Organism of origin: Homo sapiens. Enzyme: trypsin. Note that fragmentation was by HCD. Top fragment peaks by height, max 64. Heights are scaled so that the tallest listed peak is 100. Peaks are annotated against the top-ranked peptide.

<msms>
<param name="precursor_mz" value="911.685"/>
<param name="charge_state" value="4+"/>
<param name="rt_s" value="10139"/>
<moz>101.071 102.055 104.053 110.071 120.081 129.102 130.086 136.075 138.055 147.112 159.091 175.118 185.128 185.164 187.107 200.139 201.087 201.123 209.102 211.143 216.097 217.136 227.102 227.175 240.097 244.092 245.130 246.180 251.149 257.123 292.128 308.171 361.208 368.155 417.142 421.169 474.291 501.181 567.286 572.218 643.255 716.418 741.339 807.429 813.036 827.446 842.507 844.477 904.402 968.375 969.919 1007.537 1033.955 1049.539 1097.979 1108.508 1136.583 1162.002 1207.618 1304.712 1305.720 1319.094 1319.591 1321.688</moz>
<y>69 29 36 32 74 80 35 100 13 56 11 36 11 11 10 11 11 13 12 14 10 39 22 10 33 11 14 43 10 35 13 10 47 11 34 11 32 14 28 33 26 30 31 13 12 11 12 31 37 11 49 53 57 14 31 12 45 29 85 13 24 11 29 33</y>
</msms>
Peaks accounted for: y1 = 147.112 | y2 = 246.180 | y3 = 361.208 | y4 = 474.291 | y6 = 716.418 | y7 = 844.477 | y8 = 1007.537 | y9 = 1136.583 | y10 = 1207.618 | b2 = 245.130 | b15²⁺ = 904.402 | b16²⁺ = 969.919 | b17²⁺ = 1033.955 | b18²⁺ = 1097.979 | b19²⁺ = 1162.002 | y1-H2O = 129.102 | y1-NH3 = 130.086 | y7-NH3 = 827.446 | a2 = 217.136 | LA internal = 185.128 | AK internal = 200.139 | AE internal = 201.087 | LL internal = 227.175 | QQ internal = 257.123 | YQ internal = 292.128 | EYQ internal = 421.169 | Imm-Q = 101.071 | Imm-E = 102.055 | Imm-M = 104.053 | Imm-Y = 136.075
Suggested sequence: MLDAKEQEMTEMRDVMQQQLAEYQELLDVK at M+1
ID confidence: highly likely
PTMs: none; Formula: C153H252N40O54S4; Monoisotopic mass: 3641.7085 Da; Explained intensity: 62%; Bond coverage: 15 of 29; From protein: Lamin-B2 (LMNB2, Q03252); Location: 352-381; Observed mass: 3642.711 Da (M+1 peak)